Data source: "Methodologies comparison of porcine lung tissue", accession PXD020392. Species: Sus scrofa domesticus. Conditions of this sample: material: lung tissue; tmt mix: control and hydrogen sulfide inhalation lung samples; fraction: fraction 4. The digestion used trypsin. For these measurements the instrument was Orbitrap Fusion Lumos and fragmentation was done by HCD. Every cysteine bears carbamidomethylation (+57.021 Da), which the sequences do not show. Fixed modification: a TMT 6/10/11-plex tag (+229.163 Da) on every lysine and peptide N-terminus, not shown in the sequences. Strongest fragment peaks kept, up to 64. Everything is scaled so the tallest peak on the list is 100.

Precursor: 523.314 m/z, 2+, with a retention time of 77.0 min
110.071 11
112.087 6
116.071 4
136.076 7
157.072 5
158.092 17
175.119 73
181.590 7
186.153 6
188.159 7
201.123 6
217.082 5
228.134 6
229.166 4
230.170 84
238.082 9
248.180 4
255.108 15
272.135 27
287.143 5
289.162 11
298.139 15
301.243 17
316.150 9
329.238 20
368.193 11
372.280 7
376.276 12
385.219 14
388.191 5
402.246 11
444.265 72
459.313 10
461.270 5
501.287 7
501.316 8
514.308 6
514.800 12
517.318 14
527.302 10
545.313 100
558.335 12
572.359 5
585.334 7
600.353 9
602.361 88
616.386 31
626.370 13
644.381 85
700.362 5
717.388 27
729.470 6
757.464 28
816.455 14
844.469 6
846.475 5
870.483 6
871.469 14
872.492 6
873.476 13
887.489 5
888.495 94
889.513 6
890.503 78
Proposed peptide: VDTVLNR, probability 99%
Theoretical neutral mass: 1044.6130 Da | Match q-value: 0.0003 | Neutral mass: 1044.613 Da | Residues whose order the peaks leave open: none
Labelled peaks: 112.087 = Imm-R-NH3 | 158.092 = y1-NH3 | 175.119 = y1 | 201.123 = internal-TV | 217.082 = internal-DT | 228.134 = internal-LN | 230.170 = cleaved tag | 272.135 = y2-NH3 | 289.162 = y2 | 298.139 = internal-DTV-H2O | 301.243 = a1 | 316.150 = internal-DTV | 329.238 = b1 | 385.219 = y3-NH3 | 402.246 = y3 | 444.265 = b2 | 501.316 = y4 | 514.308 = precursor-H2O 2+ | 514.800 = precursor-NH3 2+ | 517.318 = a3 | 527.302 = b3-H2O | 545.313 = b3 | 585.334 = y5-NH3 | 602.361 = y5 | 616.386 = a4 | 626.370 = b4-H2O | 644.381 = b4 | 700.362 = y6-NH3 | 717.388 = y6 | 729.470 = a5 | 757.464 = b5